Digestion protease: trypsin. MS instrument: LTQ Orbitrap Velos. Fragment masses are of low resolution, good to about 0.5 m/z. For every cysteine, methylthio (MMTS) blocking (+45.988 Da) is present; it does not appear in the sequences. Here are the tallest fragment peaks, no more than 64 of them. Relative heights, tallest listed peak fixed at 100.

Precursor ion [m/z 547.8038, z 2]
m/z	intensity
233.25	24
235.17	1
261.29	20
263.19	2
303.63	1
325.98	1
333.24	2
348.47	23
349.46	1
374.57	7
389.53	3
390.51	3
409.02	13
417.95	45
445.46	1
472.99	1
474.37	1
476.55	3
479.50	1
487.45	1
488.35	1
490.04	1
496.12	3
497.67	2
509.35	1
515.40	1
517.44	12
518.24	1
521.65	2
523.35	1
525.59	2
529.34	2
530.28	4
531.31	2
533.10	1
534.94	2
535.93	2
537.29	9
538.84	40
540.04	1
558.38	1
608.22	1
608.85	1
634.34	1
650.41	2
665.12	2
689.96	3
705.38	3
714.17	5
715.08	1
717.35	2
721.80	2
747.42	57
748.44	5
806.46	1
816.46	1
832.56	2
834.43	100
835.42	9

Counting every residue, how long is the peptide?
Residue count: 9.

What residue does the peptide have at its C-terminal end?
Arginine (R).

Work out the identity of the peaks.
y4 537.29
y5 650.41
y6 747.42
y7 834.43
y7++ 417.95
b2 261.29
b6 705.38
y7-H2O++ 409.02
a2 233.25
a5 530.28
precursor-H2O++ 538.84
y6 isotope 748.44
y7 isotope 835.42

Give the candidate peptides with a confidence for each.
FISPIFTNR
Confidence: 99%
Other possibilities: -

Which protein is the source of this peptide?
Large ribosomal subunit protein uL18m (BEMITA_LOCUS9897, A0A9P0AC84), residues 52 to 60.